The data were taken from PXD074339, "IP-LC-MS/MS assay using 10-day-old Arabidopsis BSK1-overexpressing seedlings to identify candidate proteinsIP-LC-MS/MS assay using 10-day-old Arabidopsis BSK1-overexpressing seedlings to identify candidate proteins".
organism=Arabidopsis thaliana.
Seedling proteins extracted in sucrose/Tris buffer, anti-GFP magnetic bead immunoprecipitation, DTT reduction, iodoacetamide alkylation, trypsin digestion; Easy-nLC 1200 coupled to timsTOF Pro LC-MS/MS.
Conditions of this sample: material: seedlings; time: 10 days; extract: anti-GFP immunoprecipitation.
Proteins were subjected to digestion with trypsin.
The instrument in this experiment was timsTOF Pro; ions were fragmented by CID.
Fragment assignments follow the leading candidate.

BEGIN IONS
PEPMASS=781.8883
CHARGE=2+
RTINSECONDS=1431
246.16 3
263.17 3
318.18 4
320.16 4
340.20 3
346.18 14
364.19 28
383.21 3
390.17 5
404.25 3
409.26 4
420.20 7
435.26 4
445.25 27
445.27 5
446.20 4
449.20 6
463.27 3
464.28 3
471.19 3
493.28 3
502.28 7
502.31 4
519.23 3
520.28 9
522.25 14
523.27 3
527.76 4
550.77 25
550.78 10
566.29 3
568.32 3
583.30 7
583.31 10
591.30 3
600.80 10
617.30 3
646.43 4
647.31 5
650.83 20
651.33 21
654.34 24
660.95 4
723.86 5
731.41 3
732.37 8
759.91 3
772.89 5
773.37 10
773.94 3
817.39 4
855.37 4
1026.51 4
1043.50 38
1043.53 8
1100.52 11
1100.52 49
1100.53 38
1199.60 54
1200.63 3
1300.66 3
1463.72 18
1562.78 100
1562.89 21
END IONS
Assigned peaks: 1562.78 p, 1199.60 y11, 1043.50 y9, 364.19 b3, 445.25 b4-H2O, 550.77 y10²⁺, 654.34 y6, 651.33 y12²⁺ isotope, 650.83 y12²⁺, 1463.72 y13, 522.25 y9²⁺, 346.18 b3-H2O, 1100.52 y10, 773.37 p-NH3²⁺, 520.28 b5, 732.37 y13²⁺, 502.28 b5-H2O, 583.30 y5, 772.89 p-H2O²⁺, 723.86 y13-NH3²⁺, 390.17 int PEY, 817.39 y7, 435.26 a4, 246.16 y2, 1300.66 y12, 463.27 b4, 591.30 y11-H2O²⁺
Candidate: VYTVGPEYAHAEAR
Confidence in the match: firm
Other possibilities: n/a
Chemical formula: C70H103N19O22 | Monoisotopic mass: 1561.7525 Da | Precursor mass error: +6.1 ppm | Explained intensity: 65% | Cleavages seen: 9 of 13 | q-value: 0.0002 | Order taken from the database: P6-E7, H10-E12, A13-R14